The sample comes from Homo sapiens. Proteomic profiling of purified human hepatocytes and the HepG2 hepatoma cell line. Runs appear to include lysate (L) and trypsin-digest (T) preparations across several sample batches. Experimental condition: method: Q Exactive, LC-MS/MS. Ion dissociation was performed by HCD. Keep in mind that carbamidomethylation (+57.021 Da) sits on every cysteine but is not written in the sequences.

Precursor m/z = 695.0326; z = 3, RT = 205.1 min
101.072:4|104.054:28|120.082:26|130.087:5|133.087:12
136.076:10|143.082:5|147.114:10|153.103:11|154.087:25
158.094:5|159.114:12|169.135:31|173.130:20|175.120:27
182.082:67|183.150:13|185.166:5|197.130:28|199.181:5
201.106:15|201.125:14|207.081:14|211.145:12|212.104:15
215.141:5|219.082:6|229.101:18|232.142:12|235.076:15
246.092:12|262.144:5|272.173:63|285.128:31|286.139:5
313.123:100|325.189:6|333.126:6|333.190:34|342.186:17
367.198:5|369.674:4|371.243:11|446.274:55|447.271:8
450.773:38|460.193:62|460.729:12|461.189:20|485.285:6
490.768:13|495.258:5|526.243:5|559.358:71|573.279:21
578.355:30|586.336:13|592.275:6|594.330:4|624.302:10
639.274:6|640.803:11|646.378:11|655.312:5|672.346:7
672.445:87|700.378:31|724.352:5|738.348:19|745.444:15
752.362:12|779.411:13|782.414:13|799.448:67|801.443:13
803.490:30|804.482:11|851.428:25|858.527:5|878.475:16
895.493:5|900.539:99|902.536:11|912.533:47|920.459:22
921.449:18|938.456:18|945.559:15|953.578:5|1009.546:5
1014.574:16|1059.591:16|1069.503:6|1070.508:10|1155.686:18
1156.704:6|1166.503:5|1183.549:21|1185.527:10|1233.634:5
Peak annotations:
ion	m/z
y_1 +R	175.120
y_2 +G	232.142
y_3 +T	333.190
y_4 +L	446.274
y_5 +L	559.358
y_6 +L	672.445
y_7 +M	803.490
y_8 +P	900.539
y_8++	450.773
y_9 +N	1014.574
b_2 +VP	197.130
b_6	624.302
b_7 +N	738.348
b_8 +L	851.428
b_9 +S	938.456
b_10 +M	1069.503
b_11 +N	1183.549
y_1-NH3	158.094
b_9-H2O	920.459
a_2	169.135
int(SMN)	333.126
int(PML)	342.186
int(PPDSQN)	639.274
int(PDSQNL)	655.312
Q immonium	101.072
M immonium	104.054
Peptide: VPPDSQNLSMNPMLLLTGR (confident, 99%)
PTMs: none | Monoisotopic mass: 2082.0602 Da | Protein match: Alcohol dehydrogenase 1A (ADH1A, P07327) | Residues: 295-313 | Protein's organism: Homo sapiens | Neutral mass: 2082.076 Da